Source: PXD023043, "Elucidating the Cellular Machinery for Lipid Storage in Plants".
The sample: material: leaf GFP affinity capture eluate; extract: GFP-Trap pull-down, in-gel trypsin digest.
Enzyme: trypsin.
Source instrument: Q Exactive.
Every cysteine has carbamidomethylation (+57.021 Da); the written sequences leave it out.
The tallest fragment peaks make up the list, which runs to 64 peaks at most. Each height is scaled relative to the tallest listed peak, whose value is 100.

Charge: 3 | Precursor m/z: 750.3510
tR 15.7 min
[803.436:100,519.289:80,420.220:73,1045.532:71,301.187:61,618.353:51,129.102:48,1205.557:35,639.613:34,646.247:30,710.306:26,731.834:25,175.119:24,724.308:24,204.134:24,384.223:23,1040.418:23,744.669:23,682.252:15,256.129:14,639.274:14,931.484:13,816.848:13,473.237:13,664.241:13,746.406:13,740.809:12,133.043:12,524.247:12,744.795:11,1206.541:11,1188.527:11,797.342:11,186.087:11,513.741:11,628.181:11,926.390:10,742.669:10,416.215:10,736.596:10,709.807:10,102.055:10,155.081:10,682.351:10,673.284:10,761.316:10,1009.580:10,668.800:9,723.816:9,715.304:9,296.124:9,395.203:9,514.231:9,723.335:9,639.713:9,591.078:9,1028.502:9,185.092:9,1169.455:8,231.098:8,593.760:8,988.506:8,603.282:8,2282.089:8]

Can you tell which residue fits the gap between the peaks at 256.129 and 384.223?
It works out to 128.094, which fits lysine (K) (residue mass 128.095).

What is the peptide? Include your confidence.
PGTKPSTCNTCGGQGQVVSSAR, 99%

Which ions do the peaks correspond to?
803.436 is y8+ | 519.289 is y5+ | 420.220 is y4+ | 1045.532 is y11+ | 618.353 is y6+ | 1205.557 is y12+ | 175.119 is y1+ | 384.223 is b4+ | 744.669 is precursor-NH3+++ | 256.129 is b3+ | 931.484 is y9+ | 746.406 is y7+ | 133.043 is Imm-C(cam) | 1188.527 is y12-NH3+ | 186.087 is int. GQ | 513.741 is b10-H2O++ | 926.390 is b9-NH3+ | 155.081 is b2+ | 723.816 is b14++ | 715.304 is b14-NH3++ | 514.231 is b10-NH3++ | 1028.502 is y11-NH3+ | 185.092 is int. PS | 593.760 is b11-H2O++ | 988.506 is y10+ | 603.282 is y12++

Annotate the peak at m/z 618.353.
The ion y6+ gives the peak at m/z 618.353; it corresponds to the last 6 residues (VVSSAR), charge 1+.

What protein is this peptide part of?
DnaJ homolog 1, mitochondrial-like (LOC104232408, A0A1U7WVH7, Nicotiana sylvestris), residues 237 to 258; number of other genes with the same peptide: 4.

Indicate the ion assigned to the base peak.
m/z 803.436 corresponds to y8+, i.e. the last 8 residues (GQVVSSAR), charge 1+.

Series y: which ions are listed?
y1, y4, y5, y6, y7, y8, y9, y10, y11 and y12.